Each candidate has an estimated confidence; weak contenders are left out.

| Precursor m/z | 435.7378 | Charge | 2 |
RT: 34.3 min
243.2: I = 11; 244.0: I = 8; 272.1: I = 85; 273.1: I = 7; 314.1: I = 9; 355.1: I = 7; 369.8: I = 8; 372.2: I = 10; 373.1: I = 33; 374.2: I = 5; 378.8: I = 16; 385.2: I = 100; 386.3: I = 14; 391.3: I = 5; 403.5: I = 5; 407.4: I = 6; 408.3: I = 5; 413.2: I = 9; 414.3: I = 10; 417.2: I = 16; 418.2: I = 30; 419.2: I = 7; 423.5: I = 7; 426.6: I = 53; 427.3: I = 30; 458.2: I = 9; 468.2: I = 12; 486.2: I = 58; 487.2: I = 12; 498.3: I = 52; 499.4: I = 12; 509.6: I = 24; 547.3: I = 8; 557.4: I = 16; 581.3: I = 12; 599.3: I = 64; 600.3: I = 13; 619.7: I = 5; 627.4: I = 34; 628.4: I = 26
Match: GGEEIIPR
Conf.: near certain, 99%
Other contenders: -
Mods: none; Error: +0.4 ppm; Cleavages seen: 6 of 7; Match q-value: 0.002
Interpreted peaks: 244.0 = b3, 272.1 = y2, 355.1 = b4-H2O, 373.1 = b4, 374.2 = b4 isotope, 378.8 = y6(2+), 385.2 = y3, 386.3 = y3 isotope, 407.4 = y7(2+), 426.6 = p-H2O(2+), 458.2 = a5, 468.2 = b5-H2O, 486.2 = b5, 487.2 = b5 isotope, 498.3 = y4, 499.4 = y4 isotope, 581.3 = b6-H2O, 599.3 = b6, 600.3 = b6 isotope, 627.4 = y5

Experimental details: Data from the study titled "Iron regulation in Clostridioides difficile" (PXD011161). This sample is of Clostridioides difficile 050-P50-2011 origin. Sample details: material: cells (cytoplasmic proteome); genotype: wild type; treatment: high iron; dose: 15 µM iron; time: exponential growth phase; medium: Clostridium difficile minimal medium (CDMM). Proteins were proteolysed with trypsin. The instrument was LTQ Orbitrap Elite, and the fragmentation method was CID. The fragment scans are low resolution (about ±0.5 m/z).